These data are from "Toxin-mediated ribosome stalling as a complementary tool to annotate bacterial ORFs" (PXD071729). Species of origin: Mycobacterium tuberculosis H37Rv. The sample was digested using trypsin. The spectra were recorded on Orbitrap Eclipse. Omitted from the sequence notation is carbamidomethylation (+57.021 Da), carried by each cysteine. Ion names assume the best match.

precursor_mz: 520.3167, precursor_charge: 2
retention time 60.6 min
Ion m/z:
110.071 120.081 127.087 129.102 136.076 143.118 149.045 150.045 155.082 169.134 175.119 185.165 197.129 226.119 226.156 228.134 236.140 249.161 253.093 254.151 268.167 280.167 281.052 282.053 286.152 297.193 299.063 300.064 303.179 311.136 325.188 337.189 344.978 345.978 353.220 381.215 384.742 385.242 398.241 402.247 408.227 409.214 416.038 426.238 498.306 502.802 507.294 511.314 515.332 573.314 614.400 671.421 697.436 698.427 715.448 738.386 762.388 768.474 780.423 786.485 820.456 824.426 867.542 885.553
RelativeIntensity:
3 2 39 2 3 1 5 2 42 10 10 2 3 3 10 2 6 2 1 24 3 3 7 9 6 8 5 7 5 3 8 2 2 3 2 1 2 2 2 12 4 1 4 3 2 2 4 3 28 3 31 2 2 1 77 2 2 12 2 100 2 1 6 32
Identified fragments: 175.119: y1, 303.179: y2, 402.247: y3, 515.332: y4, 614.400: y5, 715.448: y6, 786.485: y7, 885.553: y8, 155.082: b2, 254.151: b3, 325.188: b4, 426.238: b5, 286.152: y2-NH3, 498.306: y4-NH3, 697.436: y6-H2O, 698.427: y6-NH3, 768.474: y7-H2O, 384.742: y7-H2O^2, 867.542: y8-H2O, 236.140: b3-H2O, 408.227: b5-H2O, 507.294: b6-H2O, 127.087: a2, 226.156: a3, 297.193: a4, 398.241: a5, 511.314: precursor-H2O^2, 169.134: internal-PV-CO, 197.129: internal-PV, 228.134: internal-VQ, 268.167: internal-PVA
Best candidate: GPVATVLVQR 0.99
Mods: none
Error: +0.3 ppm
Bond coverage: 8 of 9
Organism: Mycobacterium tuberculosis
Order taken from the database: G1-P2